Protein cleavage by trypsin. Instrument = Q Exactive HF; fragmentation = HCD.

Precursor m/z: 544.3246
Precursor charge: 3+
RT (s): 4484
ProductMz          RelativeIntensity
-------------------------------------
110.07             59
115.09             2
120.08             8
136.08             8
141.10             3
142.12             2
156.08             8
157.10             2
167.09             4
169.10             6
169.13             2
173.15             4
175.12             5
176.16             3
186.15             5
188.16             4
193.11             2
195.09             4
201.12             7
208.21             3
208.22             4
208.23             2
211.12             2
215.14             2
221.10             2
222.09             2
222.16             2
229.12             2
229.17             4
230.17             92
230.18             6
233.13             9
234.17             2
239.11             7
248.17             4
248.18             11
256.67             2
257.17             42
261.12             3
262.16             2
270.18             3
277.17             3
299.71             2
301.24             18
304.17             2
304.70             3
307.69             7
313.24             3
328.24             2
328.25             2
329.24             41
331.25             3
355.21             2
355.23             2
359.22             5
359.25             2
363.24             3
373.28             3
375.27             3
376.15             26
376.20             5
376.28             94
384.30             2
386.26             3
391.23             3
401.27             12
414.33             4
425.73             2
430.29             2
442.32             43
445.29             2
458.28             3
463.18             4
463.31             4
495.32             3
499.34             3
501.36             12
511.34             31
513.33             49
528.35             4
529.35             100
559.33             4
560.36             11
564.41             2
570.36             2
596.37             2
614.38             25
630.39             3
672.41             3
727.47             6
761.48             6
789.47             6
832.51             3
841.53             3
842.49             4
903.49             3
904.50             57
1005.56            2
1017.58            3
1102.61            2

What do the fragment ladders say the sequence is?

The precursor ion at m/z 544.3246 carries charge 3+, so its neutral mass is 1629.952 Da.

The y ions, taken from the C-terminus, build up from water plus a proton (19.018):
y1 376.28: +357.26 = K(+229.16)
y2 513.33: +137.05 = H
y3 614.38: +101.05 = T
y4 727.47: +113.09 = L/I
y5 842.49: +115.02 = D
y6 1005.56: +163.07 = Y
y7 1102.61: +97.05 = P
From the last y ion to the whole peptide (MH+): 528.35 = a gap, left open

b series, N-terminal end first, starting from the mass of a proton (1.007):
b1 329.24: +328.23 = V with the terminal +229.16
b2 442.32: +113.08 = L/I
b3 529.35: +87.03 = S
b5 789.47: +260.12 = a mass that would fit L/I + M(+15.99), or P + Y
b6 904.50: +115.03 = D
b7 1017.58: +113.08 = L/I
Step from the last b ion to MH+ less water: 595.37 = a gap, left open

The peptide assignment is (+229.16)-VLSPYDLTHK(+229.16), for which the calculated mass is 1629.950 Da. The ladders do not distinguish L from I.

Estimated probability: 99%
Peak annotations:
  376.28 y1
  513.33 y2
  257.17 y2²⁺
  614.38 y3
  307.69 y3²⁺
  727.47 y4
  842.49 y5
  1005.56 y6
  1102.61 y7
  329.24 b1
  442.32 b2
  529.35 b3
  789.47 b5
  904.50 b6
  1017.58 b7
  359.25 y1-NH3
  495.32 y2-H2O
  596.37 y3-H2O
  355.23 y4-H2O²⁺
  511.34 b3-H2O
  301.24 a1
  414.33 a2
  501.36 a3
  761.48 a5
  201.12 internal LS
  211.12 internal TH-CO
  215.14 internal LT
  221.10 internal TH-H2O
  229.12 internal DL
  233.13 internal PY-CO
  239.11 internal TH
  261.12 internal PY
  376.15 internal PYD
  463.18 internal SPYD
  110.07 imm H
  136.08 imm Y
  230.17 tag ion